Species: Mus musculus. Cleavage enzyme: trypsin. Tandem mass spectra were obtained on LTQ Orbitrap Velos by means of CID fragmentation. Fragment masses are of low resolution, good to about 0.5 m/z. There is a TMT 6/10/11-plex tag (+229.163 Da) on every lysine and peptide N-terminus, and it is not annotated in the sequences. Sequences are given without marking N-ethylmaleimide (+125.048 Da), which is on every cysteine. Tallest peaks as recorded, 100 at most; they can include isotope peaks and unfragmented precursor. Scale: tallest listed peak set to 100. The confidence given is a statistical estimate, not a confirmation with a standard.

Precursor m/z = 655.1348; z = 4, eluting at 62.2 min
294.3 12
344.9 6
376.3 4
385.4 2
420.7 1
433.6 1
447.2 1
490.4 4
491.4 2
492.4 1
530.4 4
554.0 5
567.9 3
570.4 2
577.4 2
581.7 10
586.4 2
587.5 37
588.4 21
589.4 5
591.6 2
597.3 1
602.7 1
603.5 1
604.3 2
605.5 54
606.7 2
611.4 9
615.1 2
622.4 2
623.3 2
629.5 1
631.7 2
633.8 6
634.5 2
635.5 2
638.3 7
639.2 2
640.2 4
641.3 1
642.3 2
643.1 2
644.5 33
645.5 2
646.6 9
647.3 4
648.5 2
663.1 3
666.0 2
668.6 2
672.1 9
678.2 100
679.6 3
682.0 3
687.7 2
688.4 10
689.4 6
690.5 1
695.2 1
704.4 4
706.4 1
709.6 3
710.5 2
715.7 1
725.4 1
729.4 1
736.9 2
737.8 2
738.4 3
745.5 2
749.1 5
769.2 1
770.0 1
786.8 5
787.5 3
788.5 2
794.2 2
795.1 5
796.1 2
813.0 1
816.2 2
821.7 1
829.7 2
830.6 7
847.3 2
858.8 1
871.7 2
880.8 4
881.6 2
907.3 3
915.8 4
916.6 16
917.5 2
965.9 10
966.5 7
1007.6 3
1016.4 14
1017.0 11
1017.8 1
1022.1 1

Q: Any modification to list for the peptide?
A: Nope.

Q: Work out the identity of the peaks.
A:
376.3  y1 +K
490.4  y2 +N
587.5  y3 +P
294.3  y3²⁺
688.4  y4 +T
787.5  y5 +V
709.6  b9²⁺
965.9  b15²⁺
1016.4  b16²⁺ +T
491.4  y2 isotope
788.5  y5 isotope

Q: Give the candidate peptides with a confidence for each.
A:
#1 VSESEGKLEGLATAVTPNK - 99%

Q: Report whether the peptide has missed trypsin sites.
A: The peptide has 1, after K7.